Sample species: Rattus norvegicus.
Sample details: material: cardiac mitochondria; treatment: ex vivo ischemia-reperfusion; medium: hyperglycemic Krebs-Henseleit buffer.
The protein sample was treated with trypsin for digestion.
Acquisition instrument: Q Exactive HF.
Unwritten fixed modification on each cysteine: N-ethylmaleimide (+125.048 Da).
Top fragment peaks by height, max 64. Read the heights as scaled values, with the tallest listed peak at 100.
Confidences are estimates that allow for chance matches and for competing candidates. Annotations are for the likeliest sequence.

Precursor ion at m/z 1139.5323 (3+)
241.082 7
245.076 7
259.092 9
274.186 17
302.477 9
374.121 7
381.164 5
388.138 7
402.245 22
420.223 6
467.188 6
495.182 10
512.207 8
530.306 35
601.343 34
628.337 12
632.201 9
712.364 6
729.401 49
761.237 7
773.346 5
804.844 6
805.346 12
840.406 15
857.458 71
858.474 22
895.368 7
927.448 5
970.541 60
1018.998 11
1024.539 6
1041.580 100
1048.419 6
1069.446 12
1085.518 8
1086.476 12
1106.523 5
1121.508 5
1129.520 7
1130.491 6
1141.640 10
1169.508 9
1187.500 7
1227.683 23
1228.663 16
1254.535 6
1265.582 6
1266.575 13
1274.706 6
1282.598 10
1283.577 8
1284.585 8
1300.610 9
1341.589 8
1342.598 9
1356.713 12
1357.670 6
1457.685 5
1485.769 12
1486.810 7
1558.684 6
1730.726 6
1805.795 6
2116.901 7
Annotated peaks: [(1041.580, "y9"), (857.458, "y7"), (970.541, "y8"), (729.401, "y6"), (530.306, "y4"), (601.343, "y5"), (1227.683, "y11"), (402.245, "y3"), (274.186, "y2"), (1086.476, "b12"), (1485.769, "y13"), (1356.713, "y12"), (1069.446, "b12-NH3"), (1282.598, "b14-H2O"), (259.092, "int(EE)"), (1300.610, "b14"), (1169.508, "b13-H2O"), (1284.585, "b14-NH3 13C"), (512.207, "b6-NH3"), (1283.577, "b14-NH3"), (241.082, "int(EE-H2O)"), (245.076, "int(ED)"), (374.121, "int(EED)"), (1558.684, "b16"), (1024.539, "y9-NH3"), (712.364, "y6-NH3"), (1106.523, "y19-H2O^2")]
Candidate: GNNSGVGSNADLTIEEDEEEESVALQQAQQVR
Match confidence: 90%
Close rivals: none found
Modifications: none
Chemical formula: C137H222N42O60
Calculated monoisotopic mass: 3415.5611 Da
Precursor mass error: +4.1 ppm
Matched intensity: 65%
Bonds covered: 14 of 31
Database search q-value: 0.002
Measured neutral mass: 3415.575 Da
Order not fixed by the main ion series: G1-L12, T13-I14, D17-E19, S22-V23, V31-R32